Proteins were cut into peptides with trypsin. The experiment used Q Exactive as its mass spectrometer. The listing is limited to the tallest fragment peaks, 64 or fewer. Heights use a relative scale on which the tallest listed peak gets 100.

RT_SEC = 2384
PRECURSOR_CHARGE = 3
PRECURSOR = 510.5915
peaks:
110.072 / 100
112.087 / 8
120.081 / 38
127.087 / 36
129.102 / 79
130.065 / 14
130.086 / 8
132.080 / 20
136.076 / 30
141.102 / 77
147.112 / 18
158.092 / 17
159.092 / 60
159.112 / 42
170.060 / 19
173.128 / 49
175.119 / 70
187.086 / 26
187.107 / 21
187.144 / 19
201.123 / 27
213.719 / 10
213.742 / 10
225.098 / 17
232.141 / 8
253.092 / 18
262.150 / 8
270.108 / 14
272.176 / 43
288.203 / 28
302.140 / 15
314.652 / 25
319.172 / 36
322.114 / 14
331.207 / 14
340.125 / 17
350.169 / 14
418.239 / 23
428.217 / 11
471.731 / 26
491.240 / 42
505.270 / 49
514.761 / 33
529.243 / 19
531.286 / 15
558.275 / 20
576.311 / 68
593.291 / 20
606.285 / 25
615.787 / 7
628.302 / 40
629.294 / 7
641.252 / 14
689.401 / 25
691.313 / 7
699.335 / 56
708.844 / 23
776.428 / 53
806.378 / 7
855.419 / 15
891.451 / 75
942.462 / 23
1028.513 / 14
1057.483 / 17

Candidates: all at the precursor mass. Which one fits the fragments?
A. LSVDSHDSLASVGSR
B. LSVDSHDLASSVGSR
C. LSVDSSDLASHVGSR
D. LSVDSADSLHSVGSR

LSVDSHDSLASVGSR, listed as A. The b and y ions that match come to 15 for A, 13 for B, 10 for C and 11 for D.

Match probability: 99%
Labelled peaks:
H immonium	110.072
y9	891.451
y1	175.119
y6	576.311
y8	776.428
y5	505.270
a2	173.128
y3	319.172
y10^2	514.761
b2	201.123
y7	689.401
y14^2	708.844
y4	418.239
y11^2	558.275
y1-NH3	158.092
internal-DSH	340.125
y3-NH3	302.140
internal-DSH-H2O	322.114
y10	1028.513
R-NH3 immonium	112.087
y2	262.150
y12^2	615.787